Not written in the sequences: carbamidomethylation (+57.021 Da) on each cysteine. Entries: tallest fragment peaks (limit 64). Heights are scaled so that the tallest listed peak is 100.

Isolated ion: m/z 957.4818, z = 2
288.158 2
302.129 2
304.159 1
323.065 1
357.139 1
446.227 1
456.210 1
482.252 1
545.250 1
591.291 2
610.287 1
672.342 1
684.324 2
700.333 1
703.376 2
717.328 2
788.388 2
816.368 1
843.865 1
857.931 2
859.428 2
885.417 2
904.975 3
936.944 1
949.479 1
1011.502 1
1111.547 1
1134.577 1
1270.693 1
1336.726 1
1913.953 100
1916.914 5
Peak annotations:
* 304.16 = y(2)
* 703.38 = y(7)
* 288.16 = b(3)
* 1913.95 = precursor
Peptide: TVSVDAAHDITTGISAAER, less likely, 35%
Precursor neutral mass: 1912.949 Da

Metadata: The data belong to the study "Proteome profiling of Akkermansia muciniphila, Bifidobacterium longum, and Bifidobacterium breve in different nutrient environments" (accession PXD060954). This one is from Akkermansia muciniphila ATCC BAA-835. Recorded for this sample: strain: ATCC BAA-835; treatment: monoculture; medium: BHI base medium; material: cell pellet; time: 24 h. The peptides result from digestion with trypsin. The mass spectrometer was timsTOF Pro.